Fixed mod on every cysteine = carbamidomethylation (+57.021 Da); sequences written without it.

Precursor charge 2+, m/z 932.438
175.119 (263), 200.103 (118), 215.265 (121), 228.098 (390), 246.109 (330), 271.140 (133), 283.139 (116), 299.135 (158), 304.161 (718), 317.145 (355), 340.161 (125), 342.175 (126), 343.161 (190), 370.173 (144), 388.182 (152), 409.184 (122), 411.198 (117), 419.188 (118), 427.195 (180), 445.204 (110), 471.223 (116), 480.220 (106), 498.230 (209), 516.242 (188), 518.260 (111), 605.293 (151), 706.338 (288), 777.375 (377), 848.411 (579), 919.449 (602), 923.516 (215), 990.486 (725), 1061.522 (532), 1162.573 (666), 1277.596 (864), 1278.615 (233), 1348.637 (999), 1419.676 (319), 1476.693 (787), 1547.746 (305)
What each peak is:
175.119  y1 +R
304.161  y2 +E
419.188  y3 +D
518.260  y4 +V
605.293  y5 +S
706.338  y6 +T
777.375  y7 +A
848.411  y8 +A
919.449  y9 +A
990.486  y10 +A
1061.522  y11 +A
1162.573  y12 +T
1277.596  y13 +D
1348.637  y14 +A
1419.676  y15 +A
1476.693  y16 +G
246.109  b3 +SSA
317.145  b4 +A
388.182  b5 +A
445.204  b6 +G
516.242  b7 +A
228.098  b3-H2O
299.135  b4-H2O
370.173  b5-H2O
427.195  b6-H2O
498.230  b7-H2O
200.103  internal AAG
271.140  internal AAAG
Leading candidate: SSAAAGAADTAAAAATSVDER
Confidence in the match: confident
PTMs: none; Molecular formula: C73H122N24O33; Share of listed intensity explained: 85%; Backbone bonds with an ion: 18 of 20; Protein match: Stress-inducible protein putative adenine nucleotide-binding domain (FRAAL4243, Q0RHY8); Residues: 142-162; Protein's organism: Frankia alni; Precursor neutral mass: 1862.861 Da; Residues the ladder does not order: S1-A3

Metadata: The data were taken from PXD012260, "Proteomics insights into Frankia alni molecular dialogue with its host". Material from Frankia alni ACN14a was analysed. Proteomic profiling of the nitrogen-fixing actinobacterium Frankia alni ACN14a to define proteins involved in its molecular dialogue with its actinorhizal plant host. Experimental condition: strain: ACN14a. Peptides were produced with trypsin as the protease. Spectra from Q Exactive.